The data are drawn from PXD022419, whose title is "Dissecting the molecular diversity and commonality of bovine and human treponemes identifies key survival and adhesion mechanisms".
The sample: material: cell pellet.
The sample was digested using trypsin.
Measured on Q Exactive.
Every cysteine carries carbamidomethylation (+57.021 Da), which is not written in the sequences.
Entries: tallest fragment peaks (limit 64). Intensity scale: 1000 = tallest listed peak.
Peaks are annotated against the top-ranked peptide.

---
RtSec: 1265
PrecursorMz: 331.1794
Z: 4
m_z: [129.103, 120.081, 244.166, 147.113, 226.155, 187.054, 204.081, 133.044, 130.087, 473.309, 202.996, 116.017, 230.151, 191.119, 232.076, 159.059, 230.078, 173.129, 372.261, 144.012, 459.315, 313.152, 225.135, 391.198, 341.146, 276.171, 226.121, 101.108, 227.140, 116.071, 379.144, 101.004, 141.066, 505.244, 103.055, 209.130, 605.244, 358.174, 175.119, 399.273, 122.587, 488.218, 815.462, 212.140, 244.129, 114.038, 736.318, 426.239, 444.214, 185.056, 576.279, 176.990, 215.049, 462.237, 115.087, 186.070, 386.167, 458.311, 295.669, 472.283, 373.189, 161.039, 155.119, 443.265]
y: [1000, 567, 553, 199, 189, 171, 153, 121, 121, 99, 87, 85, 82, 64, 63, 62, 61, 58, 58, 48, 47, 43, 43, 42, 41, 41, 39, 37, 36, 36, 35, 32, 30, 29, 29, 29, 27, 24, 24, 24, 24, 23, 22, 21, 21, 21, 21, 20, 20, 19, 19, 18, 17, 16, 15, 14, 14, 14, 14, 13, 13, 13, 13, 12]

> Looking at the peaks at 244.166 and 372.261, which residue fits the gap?
Measured gap 128.095 versus residue mass 128.095: a match to lysine (K).

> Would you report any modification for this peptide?
Negative.

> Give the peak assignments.
y1 = 147.113, y2 = 244.166, y2 2+ = 122.587, y3 = 372.261, y4 = 473.309, y7 = 815.462, y8 2+ = 472.283, b2 = 232.076, b3 = 379.144, y1-H2O = 129.103, y1-NH3 = 130.087, y2-H2O = 226.155, y2-NH3 = 227.140, b5-NH3 = 605.244, a1 = 133.044, a2 = 204.081, internal TK-H2O = 212.140, internal DN = 230.078, internal TK = 230.151, internal KD = 244.129, internal FK = 276.171, internal KDN = 358.174, internal FKD = 391.198, internal AFKD = 462.237, internal FKDN = 505.244, imm. K = 101.108, imm. F = 120.081

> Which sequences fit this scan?
CAFKDNITKPK (0.99)

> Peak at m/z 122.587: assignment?
The peak at m/z 122.587 is assigned to y2 2+, which represents the last 2 residues (PK), charge 2+.

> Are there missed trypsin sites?
1 found, after K4.